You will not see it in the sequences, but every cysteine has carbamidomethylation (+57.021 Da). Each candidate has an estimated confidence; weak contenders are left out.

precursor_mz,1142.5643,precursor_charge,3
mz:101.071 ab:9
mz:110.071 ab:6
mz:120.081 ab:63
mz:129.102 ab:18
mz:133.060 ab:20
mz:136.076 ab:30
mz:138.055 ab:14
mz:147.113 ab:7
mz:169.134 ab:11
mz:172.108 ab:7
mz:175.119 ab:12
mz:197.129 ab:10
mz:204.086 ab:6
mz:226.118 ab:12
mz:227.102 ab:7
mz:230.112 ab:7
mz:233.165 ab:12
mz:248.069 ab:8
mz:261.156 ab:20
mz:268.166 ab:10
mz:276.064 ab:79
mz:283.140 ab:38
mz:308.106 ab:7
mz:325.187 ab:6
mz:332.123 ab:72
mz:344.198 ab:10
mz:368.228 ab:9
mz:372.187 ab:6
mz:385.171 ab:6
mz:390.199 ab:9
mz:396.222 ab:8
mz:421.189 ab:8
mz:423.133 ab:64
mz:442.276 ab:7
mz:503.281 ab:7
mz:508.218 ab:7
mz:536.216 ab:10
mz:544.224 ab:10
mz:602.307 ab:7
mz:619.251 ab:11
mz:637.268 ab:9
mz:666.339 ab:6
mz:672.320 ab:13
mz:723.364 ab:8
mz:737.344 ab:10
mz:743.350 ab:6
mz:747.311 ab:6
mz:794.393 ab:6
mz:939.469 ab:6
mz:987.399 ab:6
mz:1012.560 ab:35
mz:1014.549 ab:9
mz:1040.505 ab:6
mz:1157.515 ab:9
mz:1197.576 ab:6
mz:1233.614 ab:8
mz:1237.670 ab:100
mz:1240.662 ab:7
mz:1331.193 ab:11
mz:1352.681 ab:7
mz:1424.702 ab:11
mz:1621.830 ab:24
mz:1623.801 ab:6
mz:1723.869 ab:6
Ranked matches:
1) DCFLTQPVAPESTEKTPTADPQPSLLCGPLR	strong, 90%
Mods: only the fixed ones; Calculated monoisotopic mass: 3424.6643 Da; Precursor mass error: +2.0 ppm; Bonds covered: 10 of 30; Organism: Homo sapiens; Observed mass: 3424.671 Da
Fragment annotation: 101.071: imm Q, 120.081: imm F, 169.134: internal-PV-CO, 175.119: y1+, 197.129: internal-PV, 226.118: internal-QP, 227.102: internal-PE, 230.112: internal-TQ, 248.069: a2+, 268.166: internal-PVA, 276.064: b2+, 308.106: internal-CF, 325.187: internal-QPV, 368.228: y3-NH3+, 385.171: internal-APES, 396.222: internal-QPVA, 421.189: internal-CFL, 423.133: b3+, 442.276: y4+, 508.218: a4+, 536.216: b4+, 544.224: internal-PESTE, 602.307: y5+, 619.251: b5-H2O+, 637.268: b5+, 672.320: internal-PESTEK, 747.311: b6-H2O+, 1012.560: y9+, 1237.670: y11+, 1621.830: y15+

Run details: The biological material was derived from Homo sapiens. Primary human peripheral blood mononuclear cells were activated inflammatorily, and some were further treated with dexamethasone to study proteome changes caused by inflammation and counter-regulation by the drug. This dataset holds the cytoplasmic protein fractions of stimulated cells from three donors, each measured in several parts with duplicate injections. Experimental condition: material: peripheral blood mononuclear cells; treatment: inflammatory stimulation; extract: cytoplasmic protein fraction; method: Q Exactive, shotgun LC-MS/MS. Digestion protease: trypsin. Fragmentation | HCD.